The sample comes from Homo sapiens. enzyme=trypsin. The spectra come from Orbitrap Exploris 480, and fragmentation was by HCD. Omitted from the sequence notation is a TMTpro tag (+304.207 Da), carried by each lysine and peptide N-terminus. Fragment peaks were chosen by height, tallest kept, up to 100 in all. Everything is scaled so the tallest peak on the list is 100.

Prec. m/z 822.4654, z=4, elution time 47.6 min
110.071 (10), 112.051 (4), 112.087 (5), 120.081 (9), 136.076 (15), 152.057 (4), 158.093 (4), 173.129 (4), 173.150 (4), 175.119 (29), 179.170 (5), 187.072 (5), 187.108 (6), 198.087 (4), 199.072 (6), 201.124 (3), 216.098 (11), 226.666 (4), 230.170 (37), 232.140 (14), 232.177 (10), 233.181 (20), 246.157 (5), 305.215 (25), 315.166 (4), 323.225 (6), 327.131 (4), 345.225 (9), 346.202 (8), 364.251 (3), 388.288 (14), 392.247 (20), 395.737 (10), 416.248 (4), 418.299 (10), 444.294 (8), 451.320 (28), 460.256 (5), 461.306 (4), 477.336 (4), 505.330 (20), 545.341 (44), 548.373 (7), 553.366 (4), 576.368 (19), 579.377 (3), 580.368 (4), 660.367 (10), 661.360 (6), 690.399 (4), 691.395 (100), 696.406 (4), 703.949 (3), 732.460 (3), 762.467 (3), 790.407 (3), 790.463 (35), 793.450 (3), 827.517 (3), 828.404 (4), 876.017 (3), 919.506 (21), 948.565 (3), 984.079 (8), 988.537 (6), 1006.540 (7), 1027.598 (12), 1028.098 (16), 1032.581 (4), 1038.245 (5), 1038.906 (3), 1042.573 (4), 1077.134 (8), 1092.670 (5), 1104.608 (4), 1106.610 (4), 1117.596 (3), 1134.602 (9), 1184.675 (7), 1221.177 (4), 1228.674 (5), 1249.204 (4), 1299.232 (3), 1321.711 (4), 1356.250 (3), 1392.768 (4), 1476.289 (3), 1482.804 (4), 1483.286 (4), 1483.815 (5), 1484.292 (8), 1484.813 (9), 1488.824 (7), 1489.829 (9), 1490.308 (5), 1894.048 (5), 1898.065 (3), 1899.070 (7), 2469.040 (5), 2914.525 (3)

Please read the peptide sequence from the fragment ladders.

Neutral precursor mass: 3285.832 Da, from m/z 822.4654 at charge 4+.

y ions, from the C-terminus, starting at water plus a proton (19.018):
y1 175.119: +156.101 = R
y2 232.140: +57.021 = G
y3 345.225: +113.085 = L/I
y4 444.294: +99.069 = V
y5 545.341: +101.047 = T
y6 660.367: +115.026 = D
y7 1092.670: +432.303 = K(+304.21)
From: last y ion; to: whole peptide (MH+); difference: 2194.17 = a stretch that the mass alone does not identify

With a proton (1.007) as the starting point, the b ladder from the N-terminus reads:
b1 392.247: +391.240 = S with the terminal +304.21
b2 505.330: +113.083 = L/I
b3 576.368: +71.038 = A
b4 691.395: +115.027 = D
b5 790.463: +99.068 = V
b6 919.506: +129.043 = E
b7 1006.540: +87.034 = S
b8 1134.602: +128.062 = Q

Joining the ladders at b 1134.602 and y 1092.670: 1060.58 = a stretch that the mass alone does not identify

Reading, N- to C-terminus: SLADVESQ<1060.58>KDTVLGR (unresolved stretches are given as masses). L is written for L/I.

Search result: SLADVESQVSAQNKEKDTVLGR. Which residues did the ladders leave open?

Gap 1060.58 -> VSAQNK(+304.21)E (1060.584)
Whole peptide: calculated 3285.835 Da, measured 3285.832.

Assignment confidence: 0.99
Annotated peaks:
imm. R-NH3: 112.087
y(1)-NH3: 158.093
internal TV-CO: 173.129
y(1): 175.119
internal AD: 187.072
internal VS: 187.108
internal SQ-H2O: 198.087
internal TV: 201.124
internal SQ: 216.098
y(2): 232.140
cleaved tag: 305.215
internal SQV: 315.166
y(3): 345.225
a(1): 364.251
b(1): 392.247
y(4): 444.294
a(2): 477.336
b(2): 505.330
y(5): 545.341
a(3): 548.373
b(3): 576.368
y(6): 660.367
b(4): 691.395
a(5): 762.467
b(5): 790.463
y(9)^2: 827.517
y(10)-NH3^2: 876.017
b(6): 919.506
y(11)^2: 948.565
y(12)^2: 984.079
b(7): 1006.540
y(13)^2: 1027.598
y(13)^2 M+1: 1028.098
b(21)^3: 1038.245
y(14)^2: 1077.134
y(7): 1092.670
b(8): 1134.602
y(16)^2: 1184.675
y(17)^2: 1249.204
y(19)^2: 1356.250